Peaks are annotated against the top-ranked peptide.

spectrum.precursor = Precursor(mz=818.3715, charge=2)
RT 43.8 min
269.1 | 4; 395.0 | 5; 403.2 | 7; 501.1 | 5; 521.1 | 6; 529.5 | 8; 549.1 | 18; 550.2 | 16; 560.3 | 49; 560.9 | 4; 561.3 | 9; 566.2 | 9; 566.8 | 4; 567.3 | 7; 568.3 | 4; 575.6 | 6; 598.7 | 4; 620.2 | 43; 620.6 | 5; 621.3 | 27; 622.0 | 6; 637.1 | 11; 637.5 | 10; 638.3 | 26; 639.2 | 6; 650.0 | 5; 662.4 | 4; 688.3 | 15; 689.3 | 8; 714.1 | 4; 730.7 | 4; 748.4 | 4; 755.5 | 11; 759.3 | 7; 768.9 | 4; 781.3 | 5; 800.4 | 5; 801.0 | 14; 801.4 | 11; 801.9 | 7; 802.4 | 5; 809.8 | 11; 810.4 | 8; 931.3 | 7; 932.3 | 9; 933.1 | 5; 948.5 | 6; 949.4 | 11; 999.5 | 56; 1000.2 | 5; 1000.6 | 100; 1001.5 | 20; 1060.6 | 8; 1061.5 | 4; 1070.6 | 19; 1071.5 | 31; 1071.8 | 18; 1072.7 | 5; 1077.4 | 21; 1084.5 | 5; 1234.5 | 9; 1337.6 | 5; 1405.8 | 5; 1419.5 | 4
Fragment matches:
- y6, 560.3
- y7, 688.3
- y10, 999.5
- y11, 1070.6
- b4, 403.2
- b5, 566.2
- b6, 637.1
- b9, 948.5
- b5-NH3, 549.1
- b6-NH3, 620.2
- y7 13C, 689.3
Proposed peptide: C[+57.0215]AGNYAPDVQPSSAAK, high
Mods: carbamidomethylation on C1
Molecular formula: C68H106N20O25S
Theoretical neutral mass: 1634.7359 Da
Error: -4.5 ppm
Explained intensity: 31%
Precursor neutral mass: 1634.728 Da
Residues the ladder does not order: C1-N4, P7-V9, P11-K16

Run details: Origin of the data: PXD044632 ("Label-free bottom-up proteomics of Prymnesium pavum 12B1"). organism=Prymnesium parvum. The sample: strain: 12B1; material: lyophilized cell pellet; extract: tryptic peptides (urea/SDS lysate). Proteins were cut into peptides with trypsin. The fragmentation method was CID, and the measurements were made on Orbitrap Fusion. Expect fragment mass errors of up to 0.5 m/z.